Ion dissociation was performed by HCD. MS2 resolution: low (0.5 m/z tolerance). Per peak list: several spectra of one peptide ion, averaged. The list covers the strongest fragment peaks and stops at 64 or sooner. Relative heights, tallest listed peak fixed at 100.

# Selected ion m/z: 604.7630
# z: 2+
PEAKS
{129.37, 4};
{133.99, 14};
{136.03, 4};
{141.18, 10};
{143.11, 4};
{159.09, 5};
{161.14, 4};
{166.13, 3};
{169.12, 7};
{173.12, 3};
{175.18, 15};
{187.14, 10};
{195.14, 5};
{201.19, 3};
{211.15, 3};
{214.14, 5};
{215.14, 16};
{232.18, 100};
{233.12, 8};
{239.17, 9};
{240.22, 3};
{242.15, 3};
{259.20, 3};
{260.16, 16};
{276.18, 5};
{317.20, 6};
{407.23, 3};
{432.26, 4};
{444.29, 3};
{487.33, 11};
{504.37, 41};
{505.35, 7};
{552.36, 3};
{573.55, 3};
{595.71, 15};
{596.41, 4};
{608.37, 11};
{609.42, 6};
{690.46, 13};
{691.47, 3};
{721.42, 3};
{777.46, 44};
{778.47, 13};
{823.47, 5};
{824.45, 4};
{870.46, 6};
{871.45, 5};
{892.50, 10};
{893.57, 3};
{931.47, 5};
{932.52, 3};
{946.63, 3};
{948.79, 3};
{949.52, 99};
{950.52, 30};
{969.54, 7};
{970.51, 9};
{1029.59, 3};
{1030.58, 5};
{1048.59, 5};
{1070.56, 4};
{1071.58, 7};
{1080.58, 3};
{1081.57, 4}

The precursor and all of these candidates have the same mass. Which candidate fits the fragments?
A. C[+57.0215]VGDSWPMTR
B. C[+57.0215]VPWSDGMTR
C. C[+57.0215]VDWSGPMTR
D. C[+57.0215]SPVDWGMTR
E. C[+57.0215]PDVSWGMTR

Answer: A
b and y ions matched in the spectrum: 12 for A, 6 for B, 7 for C, 6 for D and 4 for E.

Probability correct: 99%
Assignments: 232.18 [a2]; 949.52 [y8]; 777.46 [y6]; 504.37 [y4]; 950.52 [y8 M+1]; 260.16 [b2]; 595.71 [prec-H2O++]; 175.18 [y1]; 690.46 [y5]; 778.47 [y6 M+1]; 487.33 [y4-NH3]; 892.50 [y7]; 505.35 [y4 M+1]; 317.20 [b3]; 931.47 [y8-H2O]; 159.09 [imm(W)]; 1048.59 [y9]; 276.18 [y2]; 1030.58 [y9-H2O]; 432.26 [b4]; 691.47 [y5 M+1]; 893.57 [y7 M+1]; 407.23 [y3]; 259.20 [y2-NH3]; 242.15 [b2-H2O]